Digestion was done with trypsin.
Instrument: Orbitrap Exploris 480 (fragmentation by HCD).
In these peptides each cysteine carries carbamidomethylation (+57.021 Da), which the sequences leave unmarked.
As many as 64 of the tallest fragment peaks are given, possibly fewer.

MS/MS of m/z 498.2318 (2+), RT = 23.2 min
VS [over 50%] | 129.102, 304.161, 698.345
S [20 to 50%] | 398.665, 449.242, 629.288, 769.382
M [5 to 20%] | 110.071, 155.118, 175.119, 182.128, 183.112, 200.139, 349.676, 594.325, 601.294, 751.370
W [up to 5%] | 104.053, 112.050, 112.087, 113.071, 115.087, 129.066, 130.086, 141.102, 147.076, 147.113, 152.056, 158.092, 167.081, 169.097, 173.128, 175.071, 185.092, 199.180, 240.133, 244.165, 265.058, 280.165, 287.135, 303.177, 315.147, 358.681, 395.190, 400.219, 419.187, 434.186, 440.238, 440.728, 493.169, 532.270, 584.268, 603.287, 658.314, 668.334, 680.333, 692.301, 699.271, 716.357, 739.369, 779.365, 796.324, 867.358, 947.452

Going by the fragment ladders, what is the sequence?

The neutral mass of the precursor (m/z 498.2318, 2+) is 994.449 Da.

The y series is read from the C-terminus and starts from water plus a proton (19.018):
y1 175.119: +156.101 = R
y2 304.161: +129.042 = E
y3 419.187: +115.026 = D
y4 532.270: +113.083 = L/I
y5 699.271: +167.001 = S(+79.97)
y6 796.324: +97.053 = P
y7 867.358: +71.034 = A
Remaining mass between the last y ion and MH+: 128.10 = K

b series from the N-terminal end, starting value H+ (1.007):
b2 200.139: +199.132 = a gap that could be A + K
b 692.301: +492.162 = a stretch that the mass alone does not identify
Subtract the last b ion from the whole peptide (MH+, less water): 285.14 = a gap that could be E + R, or V + W

Calculated mass 994.448 Da; matched peptide KAPS(ph)LDER. The mass differences alone cannot distinguish L from I.

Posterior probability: 99%
Labelled peaks: 112.087 (imm(R-NH3)), 141.102 (AP-CO internal), 158.092 (y1-NH3), 169.097 (AP internal), 175.119 (y1), 182.128 (b2-H2O), 183.112 (b2-NH3), 200.139 (b2), 265.058 (PS(ph) internal), 280.165 (b3-NH3), 287.135 (y2-NH3), 304.161 (y2), 349.676 (y6-H3PO4²⁺), 398.665 (y6²⁺), 419.187 (y3), 434.186 (y7²⁺), 449.242 (precursor-H3PO4²⁺), 493.169 (PS(ph)LD internal), 532.270 (y4), 594.325 (b6-H3PO4), 601.294 (y5-H3PO4), 692.301 (b6), 698.345 (y6-H3PO4), 699.271 (y5), 769.382 (y7-H3PO4), 796.324 (y6), 867.358 (y7)